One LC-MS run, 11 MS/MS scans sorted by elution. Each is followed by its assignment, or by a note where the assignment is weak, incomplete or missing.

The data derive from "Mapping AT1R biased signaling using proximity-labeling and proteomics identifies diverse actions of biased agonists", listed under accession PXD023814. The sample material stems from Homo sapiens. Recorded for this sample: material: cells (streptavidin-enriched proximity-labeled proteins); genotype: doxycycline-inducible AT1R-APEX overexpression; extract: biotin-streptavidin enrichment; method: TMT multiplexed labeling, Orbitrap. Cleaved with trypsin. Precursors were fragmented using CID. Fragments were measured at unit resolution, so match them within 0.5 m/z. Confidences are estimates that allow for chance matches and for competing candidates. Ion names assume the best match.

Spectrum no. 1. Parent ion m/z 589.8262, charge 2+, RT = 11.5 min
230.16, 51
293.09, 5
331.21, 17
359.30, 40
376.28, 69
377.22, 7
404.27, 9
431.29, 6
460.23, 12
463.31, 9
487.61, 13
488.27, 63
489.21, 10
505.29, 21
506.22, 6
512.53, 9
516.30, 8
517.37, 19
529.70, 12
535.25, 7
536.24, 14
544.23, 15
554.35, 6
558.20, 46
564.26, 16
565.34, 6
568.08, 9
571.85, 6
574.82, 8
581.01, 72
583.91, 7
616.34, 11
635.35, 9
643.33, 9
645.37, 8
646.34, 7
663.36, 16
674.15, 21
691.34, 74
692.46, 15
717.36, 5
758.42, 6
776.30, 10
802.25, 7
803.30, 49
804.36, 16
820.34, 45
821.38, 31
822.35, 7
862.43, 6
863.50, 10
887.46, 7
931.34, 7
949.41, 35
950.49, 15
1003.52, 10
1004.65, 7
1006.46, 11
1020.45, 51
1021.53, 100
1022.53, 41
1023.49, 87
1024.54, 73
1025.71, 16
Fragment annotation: nothing assigned
Ranking: no peptide assigned

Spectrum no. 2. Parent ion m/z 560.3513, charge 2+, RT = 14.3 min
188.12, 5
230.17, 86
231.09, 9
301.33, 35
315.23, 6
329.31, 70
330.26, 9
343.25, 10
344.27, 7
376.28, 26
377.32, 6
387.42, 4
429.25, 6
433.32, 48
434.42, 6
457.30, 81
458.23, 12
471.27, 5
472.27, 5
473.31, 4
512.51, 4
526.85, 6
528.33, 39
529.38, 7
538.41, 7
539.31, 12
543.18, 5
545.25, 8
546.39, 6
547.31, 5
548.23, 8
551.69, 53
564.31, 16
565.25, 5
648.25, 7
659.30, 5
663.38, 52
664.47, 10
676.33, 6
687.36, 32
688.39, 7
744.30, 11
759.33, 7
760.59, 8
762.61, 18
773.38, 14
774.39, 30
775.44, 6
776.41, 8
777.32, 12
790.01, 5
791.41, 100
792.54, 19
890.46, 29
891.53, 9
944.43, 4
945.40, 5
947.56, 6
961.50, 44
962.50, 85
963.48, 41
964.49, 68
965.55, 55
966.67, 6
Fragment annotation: nothing assigned
Ranking: unassigned

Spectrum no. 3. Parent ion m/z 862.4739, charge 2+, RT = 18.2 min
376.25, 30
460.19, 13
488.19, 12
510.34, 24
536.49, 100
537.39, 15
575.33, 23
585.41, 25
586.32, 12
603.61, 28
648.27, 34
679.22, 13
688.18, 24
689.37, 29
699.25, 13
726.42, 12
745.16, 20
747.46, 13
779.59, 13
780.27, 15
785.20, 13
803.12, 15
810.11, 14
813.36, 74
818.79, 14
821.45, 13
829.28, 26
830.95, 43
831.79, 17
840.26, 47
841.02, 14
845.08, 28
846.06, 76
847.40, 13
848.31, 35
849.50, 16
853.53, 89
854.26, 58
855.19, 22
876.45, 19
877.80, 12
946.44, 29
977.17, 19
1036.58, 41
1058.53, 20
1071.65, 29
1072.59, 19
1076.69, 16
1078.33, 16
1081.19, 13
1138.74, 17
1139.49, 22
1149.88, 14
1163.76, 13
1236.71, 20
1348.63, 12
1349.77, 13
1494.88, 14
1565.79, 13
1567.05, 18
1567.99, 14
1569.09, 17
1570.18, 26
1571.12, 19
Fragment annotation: 853.53: prec-H2O(2+); 854.26: prec-NH3(2+); 1036.58: y8; 848.31: y6; 648.27: y4; 376.25: y1; 688.18: b5; 575.33: b4 or y9(2+); 745.16: b6; 1058.53: b9-H2O; 1236.71: y10; 876.45: b7; 849.50: y6 M+1; 747.46: y5; 460.19: a3; 1349.77: b12 M+1; 1348.63: b12; 488.19: b3
Ranking: {"[TMT6plex]-GNSSLGMTVSANK[TMT6plex]": "99%"}
Mods: a TMT 6/10/11-plex tag on the N-terminus and a TMT 6/10/11-plex tag on K13; Calculated monoisotopic mass: 1722.9340 Da; Protein match: Multiple PDZ domain protein (MPDZ, O75970)

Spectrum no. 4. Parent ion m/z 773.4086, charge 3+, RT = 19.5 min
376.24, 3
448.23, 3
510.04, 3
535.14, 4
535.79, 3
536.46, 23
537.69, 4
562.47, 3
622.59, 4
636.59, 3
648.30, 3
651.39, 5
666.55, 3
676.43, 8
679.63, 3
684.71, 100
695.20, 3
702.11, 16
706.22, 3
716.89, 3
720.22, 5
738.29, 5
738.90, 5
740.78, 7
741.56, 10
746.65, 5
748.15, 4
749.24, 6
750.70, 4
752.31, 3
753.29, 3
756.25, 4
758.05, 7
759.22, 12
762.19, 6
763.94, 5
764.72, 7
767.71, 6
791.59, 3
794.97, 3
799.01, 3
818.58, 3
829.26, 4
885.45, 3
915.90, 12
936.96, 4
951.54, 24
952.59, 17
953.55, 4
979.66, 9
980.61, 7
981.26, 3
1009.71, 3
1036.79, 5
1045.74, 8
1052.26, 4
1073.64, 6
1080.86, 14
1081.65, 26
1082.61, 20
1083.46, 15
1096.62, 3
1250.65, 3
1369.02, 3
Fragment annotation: 684.71: b10(2+); 951.54: y7; 952.59: y7 M+1; 741.56: b11(2+); 979.66: y16(2+); 651.39: y4; 738.29: y5; 376.24: y1; 448.23: b2; 885.45: y14(2+); 1250.65: y10
Ranking: {"[TMT6plex]-MSTLSYRPSDNVSSSTK[TMT6plex]": "99%"}
Mods: a TMT 6/10/11-plex tag on the N-terminus and a TMT 6/10/11-plex tag on K17; Calculated monoisotopic mass: 2317.1990 Da; Protein match: Type-1 angiotensin II receptor (AGTR1, P30556)

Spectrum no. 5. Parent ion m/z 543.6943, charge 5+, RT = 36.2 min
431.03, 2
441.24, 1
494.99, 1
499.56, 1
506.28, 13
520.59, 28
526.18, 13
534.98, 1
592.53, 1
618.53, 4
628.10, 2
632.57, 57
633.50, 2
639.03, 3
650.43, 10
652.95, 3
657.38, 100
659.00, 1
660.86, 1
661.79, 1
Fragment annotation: nothing assigned
Ranking: no peptide assigned

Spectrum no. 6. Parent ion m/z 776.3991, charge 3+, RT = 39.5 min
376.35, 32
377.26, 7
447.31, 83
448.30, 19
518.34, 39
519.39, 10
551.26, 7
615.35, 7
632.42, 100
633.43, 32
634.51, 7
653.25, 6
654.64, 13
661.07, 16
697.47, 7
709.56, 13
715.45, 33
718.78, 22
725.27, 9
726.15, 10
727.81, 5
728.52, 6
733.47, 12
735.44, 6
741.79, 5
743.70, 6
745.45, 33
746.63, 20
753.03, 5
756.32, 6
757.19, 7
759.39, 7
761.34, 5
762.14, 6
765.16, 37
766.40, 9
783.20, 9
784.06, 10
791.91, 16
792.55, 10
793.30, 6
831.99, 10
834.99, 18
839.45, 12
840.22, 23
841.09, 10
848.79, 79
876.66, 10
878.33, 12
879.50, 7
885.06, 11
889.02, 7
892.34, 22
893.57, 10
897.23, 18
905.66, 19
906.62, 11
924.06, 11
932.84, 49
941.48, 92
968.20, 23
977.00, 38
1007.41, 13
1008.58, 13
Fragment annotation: nothing assigned
Ranking: no reliable match

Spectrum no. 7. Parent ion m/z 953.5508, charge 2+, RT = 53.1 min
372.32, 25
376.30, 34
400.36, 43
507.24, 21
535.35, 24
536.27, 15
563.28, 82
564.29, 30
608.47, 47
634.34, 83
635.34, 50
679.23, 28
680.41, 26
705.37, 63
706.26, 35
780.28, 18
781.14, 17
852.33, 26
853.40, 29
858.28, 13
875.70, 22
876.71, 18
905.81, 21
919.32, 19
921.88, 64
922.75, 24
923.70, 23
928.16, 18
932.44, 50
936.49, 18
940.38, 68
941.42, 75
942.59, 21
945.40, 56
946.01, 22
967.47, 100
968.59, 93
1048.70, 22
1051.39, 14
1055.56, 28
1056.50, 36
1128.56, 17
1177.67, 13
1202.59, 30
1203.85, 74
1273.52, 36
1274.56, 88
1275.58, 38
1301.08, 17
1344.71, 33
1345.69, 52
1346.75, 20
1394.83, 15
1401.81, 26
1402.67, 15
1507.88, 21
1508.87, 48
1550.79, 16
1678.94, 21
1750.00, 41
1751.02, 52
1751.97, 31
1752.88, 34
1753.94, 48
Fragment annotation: nothing assigned
Ranking: no confident match

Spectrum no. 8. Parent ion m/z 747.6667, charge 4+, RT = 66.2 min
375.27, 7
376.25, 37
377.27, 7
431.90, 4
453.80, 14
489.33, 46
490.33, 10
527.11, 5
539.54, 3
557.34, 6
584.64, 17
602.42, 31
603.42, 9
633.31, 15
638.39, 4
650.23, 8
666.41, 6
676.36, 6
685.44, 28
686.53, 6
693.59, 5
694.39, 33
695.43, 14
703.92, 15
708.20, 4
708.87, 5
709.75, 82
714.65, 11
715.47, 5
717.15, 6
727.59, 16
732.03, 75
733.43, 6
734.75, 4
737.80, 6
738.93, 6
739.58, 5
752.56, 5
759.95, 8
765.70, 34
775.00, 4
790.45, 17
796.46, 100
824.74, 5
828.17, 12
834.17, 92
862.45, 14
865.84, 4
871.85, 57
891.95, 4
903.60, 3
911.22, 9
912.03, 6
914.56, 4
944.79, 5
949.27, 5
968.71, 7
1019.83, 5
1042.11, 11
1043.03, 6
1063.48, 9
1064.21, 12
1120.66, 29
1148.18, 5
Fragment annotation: nothing assigned
Ranking: unassigned

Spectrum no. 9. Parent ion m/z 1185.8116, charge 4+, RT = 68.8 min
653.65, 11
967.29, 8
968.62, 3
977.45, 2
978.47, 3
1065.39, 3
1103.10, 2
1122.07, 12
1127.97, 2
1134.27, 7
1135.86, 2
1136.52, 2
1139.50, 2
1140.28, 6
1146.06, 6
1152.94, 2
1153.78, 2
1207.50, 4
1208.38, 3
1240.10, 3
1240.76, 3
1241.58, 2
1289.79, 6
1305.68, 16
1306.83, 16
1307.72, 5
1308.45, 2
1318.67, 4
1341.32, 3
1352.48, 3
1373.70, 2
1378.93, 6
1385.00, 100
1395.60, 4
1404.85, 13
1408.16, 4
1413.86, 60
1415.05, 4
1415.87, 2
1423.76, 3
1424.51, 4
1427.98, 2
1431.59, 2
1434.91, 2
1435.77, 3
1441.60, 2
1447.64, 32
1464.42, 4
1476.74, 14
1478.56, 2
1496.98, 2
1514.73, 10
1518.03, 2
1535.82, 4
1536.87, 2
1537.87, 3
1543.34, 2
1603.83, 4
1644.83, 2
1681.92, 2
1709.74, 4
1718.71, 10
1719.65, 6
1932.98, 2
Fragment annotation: nothing assigned
Ranking: no reliable match

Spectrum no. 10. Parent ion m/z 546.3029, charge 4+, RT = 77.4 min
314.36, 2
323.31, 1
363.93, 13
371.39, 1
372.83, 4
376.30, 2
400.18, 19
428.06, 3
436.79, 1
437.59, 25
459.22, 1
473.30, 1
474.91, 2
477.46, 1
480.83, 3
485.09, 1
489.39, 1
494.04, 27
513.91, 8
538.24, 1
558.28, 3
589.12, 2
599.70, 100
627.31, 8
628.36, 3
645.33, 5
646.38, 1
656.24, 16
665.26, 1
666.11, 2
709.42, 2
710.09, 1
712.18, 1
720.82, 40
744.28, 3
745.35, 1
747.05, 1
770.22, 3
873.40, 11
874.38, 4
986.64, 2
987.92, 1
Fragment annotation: nothing assigned
Ranking: unassigned

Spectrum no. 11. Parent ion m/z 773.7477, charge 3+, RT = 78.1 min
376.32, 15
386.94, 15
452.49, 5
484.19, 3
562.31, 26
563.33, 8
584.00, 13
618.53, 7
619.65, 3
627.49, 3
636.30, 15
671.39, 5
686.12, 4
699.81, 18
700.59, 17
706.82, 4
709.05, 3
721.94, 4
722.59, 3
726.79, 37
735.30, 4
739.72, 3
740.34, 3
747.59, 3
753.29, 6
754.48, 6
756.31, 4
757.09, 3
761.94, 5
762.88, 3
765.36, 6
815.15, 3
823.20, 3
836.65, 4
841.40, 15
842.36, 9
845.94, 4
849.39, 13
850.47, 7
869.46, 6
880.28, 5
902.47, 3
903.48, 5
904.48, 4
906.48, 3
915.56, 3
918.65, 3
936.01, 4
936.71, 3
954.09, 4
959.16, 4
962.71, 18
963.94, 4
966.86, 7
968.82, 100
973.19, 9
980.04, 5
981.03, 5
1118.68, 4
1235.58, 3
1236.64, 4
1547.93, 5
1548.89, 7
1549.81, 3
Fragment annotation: nothing assigned
Ranking: no peptide assigned